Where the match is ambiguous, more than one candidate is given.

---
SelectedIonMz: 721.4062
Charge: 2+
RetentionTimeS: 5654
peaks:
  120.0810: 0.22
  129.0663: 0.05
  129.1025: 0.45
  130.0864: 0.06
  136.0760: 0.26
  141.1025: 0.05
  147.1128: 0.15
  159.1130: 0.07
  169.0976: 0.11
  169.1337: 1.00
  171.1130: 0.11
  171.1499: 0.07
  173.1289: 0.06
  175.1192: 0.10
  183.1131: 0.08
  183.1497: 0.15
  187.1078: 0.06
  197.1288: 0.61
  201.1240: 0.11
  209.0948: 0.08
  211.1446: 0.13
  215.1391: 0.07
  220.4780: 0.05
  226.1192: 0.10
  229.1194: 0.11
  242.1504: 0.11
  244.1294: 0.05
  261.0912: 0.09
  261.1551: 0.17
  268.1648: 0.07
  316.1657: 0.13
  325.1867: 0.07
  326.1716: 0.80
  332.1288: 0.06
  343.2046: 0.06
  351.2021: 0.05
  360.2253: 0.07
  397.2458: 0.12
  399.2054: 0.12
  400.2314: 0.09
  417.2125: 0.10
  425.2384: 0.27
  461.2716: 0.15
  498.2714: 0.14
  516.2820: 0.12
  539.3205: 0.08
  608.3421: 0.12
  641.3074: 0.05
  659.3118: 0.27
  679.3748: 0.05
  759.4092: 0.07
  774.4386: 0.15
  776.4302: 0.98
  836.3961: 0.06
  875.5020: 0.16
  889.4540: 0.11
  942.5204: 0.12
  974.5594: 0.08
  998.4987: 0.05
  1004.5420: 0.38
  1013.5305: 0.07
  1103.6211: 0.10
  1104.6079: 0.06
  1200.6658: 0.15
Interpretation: AGLPVEVPAFTVNK (99%)
Modified residues: none; Formula: C67H108N16O19; Theoretical neutral mass: 1440.7977 Da; Error: +0.1 ppm; Observed mass: 1440.798 Da; Order taken from the database: A1-G2
Peak annotations:
  776.4302 y7
  326.1716 int PVE
  129.1025 y1-H2O
  1004.5420 y9
  425.2384 int PVEV
  120.0810 F immonium
  261.1551 y2
  875.5020 y8
  1200.6658 y11
  147.1128 y1
  461.2716 y4
  316.1657 int PAF
  608.3421 y5
  516.2820 int PAFTV
  242.1504 b3
  417.2125 int PAFT
  1103.6211 y10
  759.4092 y7-NH3
  360.2253 y3
  268.1648 int GLP
  130.0864 y1-NH3
  244.1294 y2-NH3
  129.0663 b2
  679.3748 y6

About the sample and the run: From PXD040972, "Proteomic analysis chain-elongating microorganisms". Sample conditions: organism: Clostridium kluyveri-dominated enrichment culture; material: cell pellet; medium: mineral medium. Protease: trypsin. These are HCD spectra acquired on Q Exactive.